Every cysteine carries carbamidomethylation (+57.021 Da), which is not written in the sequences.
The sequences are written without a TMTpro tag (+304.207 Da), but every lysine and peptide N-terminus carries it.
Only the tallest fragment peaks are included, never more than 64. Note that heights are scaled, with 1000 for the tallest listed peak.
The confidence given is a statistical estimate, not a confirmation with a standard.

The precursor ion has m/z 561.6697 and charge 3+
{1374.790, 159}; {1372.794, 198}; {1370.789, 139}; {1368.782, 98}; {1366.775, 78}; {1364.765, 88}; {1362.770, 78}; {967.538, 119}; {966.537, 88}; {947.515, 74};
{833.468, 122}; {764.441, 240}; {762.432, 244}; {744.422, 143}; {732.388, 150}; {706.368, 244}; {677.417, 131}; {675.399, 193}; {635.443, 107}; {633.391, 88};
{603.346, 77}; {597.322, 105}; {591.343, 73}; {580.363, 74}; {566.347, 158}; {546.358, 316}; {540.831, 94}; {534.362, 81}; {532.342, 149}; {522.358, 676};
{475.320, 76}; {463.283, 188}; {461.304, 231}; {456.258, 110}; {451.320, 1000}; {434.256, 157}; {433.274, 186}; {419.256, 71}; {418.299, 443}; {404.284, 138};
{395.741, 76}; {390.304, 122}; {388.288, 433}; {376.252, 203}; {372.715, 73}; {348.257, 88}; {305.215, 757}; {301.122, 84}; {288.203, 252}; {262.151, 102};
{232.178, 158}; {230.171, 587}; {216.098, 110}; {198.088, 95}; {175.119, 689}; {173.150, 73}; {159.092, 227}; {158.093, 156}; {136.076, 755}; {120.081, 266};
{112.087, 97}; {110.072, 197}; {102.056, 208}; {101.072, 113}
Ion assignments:
- 101.07: immonium Q
- 102.06: immonium E
- 305.22: cleaved tag
- 390.30: a1+
- 418.30: b1+
- 451.32: y1+
- 522.36: y2+
- 546.36: b2+
- 635.44: y3+
- 675.40: b3+
- 744.42: b4-H2O+
- 762.43: b4+
- 833.47: b5+
- 947.52: b6+
Putative peptide: IQESANTIAK, probability 99%
Molecular formula: C61[13C]14H129N15[15N]4O23
Precursor error: +0.8 ppm
Share of listed intensity explained: 34%
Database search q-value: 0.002
Residues whose order the peaks leave open: none

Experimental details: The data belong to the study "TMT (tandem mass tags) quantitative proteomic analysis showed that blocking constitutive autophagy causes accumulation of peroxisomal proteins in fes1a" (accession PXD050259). The sample comes from Arabidopsis thaliana. Recorded for this sample: material: seedlings; medium: MS solid medium. Protease for the digest: trypsin. The measurements used Q Exactive HF as the mass spectrometer and HCD for fragmentation.